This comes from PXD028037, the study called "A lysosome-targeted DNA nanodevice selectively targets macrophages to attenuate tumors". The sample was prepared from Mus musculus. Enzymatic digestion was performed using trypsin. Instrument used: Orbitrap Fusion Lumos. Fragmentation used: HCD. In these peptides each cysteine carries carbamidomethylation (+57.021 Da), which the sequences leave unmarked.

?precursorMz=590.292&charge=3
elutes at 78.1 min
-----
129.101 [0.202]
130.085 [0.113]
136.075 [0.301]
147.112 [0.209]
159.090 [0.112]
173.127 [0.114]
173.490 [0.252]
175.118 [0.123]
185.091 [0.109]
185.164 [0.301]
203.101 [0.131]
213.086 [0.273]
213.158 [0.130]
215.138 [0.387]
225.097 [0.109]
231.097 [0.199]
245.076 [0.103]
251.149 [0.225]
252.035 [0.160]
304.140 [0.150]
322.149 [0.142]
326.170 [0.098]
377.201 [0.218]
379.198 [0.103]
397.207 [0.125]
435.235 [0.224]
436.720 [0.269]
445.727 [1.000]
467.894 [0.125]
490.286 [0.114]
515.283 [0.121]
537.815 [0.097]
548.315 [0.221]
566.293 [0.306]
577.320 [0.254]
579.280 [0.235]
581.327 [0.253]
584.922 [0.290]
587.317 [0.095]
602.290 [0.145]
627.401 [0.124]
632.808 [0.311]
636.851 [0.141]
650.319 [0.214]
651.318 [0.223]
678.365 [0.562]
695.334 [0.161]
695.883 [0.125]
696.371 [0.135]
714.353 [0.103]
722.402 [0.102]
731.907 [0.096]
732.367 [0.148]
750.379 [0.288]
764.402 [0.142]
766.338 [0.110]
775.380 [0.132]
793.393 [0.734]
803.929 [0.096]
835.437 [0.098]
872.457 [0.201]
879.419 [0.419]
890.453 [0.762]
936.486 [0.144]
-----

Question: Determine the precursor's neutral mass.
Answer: The m/z less the proton mass (1.00728), all multiplied by 3, is 1767.854 Da.

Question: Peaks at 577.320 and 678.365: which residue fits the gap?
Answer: The separation is 101.045, consistent with threonine (T) at residue mass 101.048.

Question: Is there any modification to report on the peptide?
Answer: The answer is no.

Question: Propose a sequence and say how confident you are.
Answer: SPHLLSDEPDTSLTEK 99%

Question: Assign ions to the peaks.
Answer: {"445.727": "y8^2", "890.453": "y8", "793.393": "y7", "678.365": "y6", "879.419": "b8", "215.138": "LT internal", "750.379": "b7", "213.086": "PD internal", "436.720": "y8-H2O^2", "577.320": "y5", "251.149": "HL internal", "435.235": "b4", "548.315": "b5", "377.201": "y3", "147.112": "y1", "129.101": "y1-H2O", "231.097": "TE internal", "304.140": "b3-H2O", "732.367": "b7-H2O", "322.149": "b3", "775.380": "y7-H2O", "203.101": "TE-CO internal", "397.207": "y7^2", "490.286": "y4", "130.085": "y1-NH3", "185.091": "b2", "245.076": "DE internal"}

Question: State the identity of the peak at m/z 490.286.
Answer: m/z 490.286 corresponds to y4, i.e. the last 4 residues (LTEK), charge 1+.

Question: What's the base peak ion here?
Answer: m/z 445.727 is due to y8^2, that is, the last 8 residues (PDTSLTEK), charge 2+.

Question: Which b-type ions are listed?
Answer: b2, b3, b4, b5, b7 and b8.